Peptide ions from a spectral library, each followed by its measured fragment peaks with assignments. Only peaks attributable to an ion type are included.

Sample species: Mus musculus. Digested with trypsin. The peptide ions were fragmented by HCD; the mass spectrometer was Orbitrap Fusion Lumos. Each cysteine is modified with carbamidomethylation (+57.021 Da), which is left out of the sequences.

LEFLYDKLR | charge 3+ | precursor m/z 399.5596
120.08  62.94 "immonium F"
136.08  43.12 "immonium Y"
175.12  42.85 "y1"
215.14  45.80 "a2"
233.16  35.96 "int FL-CO"
243.13  11.79 "b2"
249.12  37.21 "int EF-CO"
261.16  11.08 "int FL"
277.12  23.06 "int EF"
288.20  23.29 "y2"
347.70  15.84 "y5++"
404.24  25.15 "y6++"
416.30  50.10 "y3"
531.33  38.11 "y4"
533.29  16.96 "y8-H2O++"
694.39  100.00 "y5"
807.48  35.08 "y6"
Posterior probability: 99%

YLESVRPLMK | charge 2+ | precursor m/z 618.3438
129.10  12.68 "y1-H2O"
130.09  7.05 "y1-NH3"
136.08  42.41 "immonium Y"
147.11  7.88 "y1"
249.16  78.82 "a2"
277.15  28.31 "b2"
278.15  13.91 "y2"
406.20  5.60 "b3"
480.27  12.58 "y8++"
488.29  7.11 "y4"
536.81  18.13 "y9++"
609.34  5.94 "p-H2O++"
609.83  4.94 "p-NH3++"
644.40  9.02 "y5"
743.47  7.86 "y6"
748.39  6.42 "b6"
813.45  3.63 "y7-NH3"
830.49  36.16 "y7"
930.54  4.72 "a8"
941.53  10.11 "b8-NH3"
942.52  6.50 "y8-NH3"
958.54  11.54 "b8"
959.53  100.00 "y8"
1061.58  5.39 "a9"
1072.63  12.21 "y9"
1089.57  12.22 "b9"
Posterior probability: 99%

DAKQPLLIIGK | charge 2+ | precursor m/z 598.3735
129.10  86.10 "y1-H2O"
147.11  14.74 "y1"
159.08  12.75 "a2"
187.07  7.05 "b2"
204.14  36.66 "y2"
315.17  12.86 "b3"
317.22  22.20 "y3"
324.23  12.57 "int PLL"
340.26  6.45 "int LLI"
425.21  17.07 "b4-H2O"
426.20  11.44 "b4-NH3"
430.31  14.30 "y4"
443.22  36.83 "b4"
505.34  10.18 "y9++"
753.53  100.00 "y7"
766.45  13.40 "b7"
864.56  26.97 "y8-NH3"
879.53  12.23 "b8"
881.58  23.01 "y8"
Posterior probability: 99%

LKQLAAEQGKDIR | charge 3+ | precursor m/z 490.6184
175.12  19.97 "y1"
225.16  5.37 "b2-NH3"
242.19  20.27 "b2"
257.16  3.58 "y4-H2O++"
288.20  100.00 "y2"
313.19  3.63 "int QLA"
349.70  4.74 "y6-H2O++"
350.19  7.25 "y6-NH3++"
352.23  3.16 "b3-H2O"
370.24  14.56 "b3"
403.23  7.75 "y3"
414.23  4.77 "y7-H2O++"
423.23  6.72 "y7++"
452.92  16.04 "y12+++"
458.74  10.05 "y8++"
484.95  4.18 "p-NH3+++"
494.27  19.01 "y9++"
550.81  22.94 "y10++"
588.35  31.23 "y5"
591.83  4.87 "b11++"
605.83  26.19 "y11-H2O++"
606.33  46.35 "y11-NH3++"
614.84  41.89 "y11++"
678.88  10.71 "y12++"
716.41  17.32 "y6"
845.44  12.32 "y7"
916.48  17.27 "y8"
987.52  26.96 "y9"
Posterior probability: 99%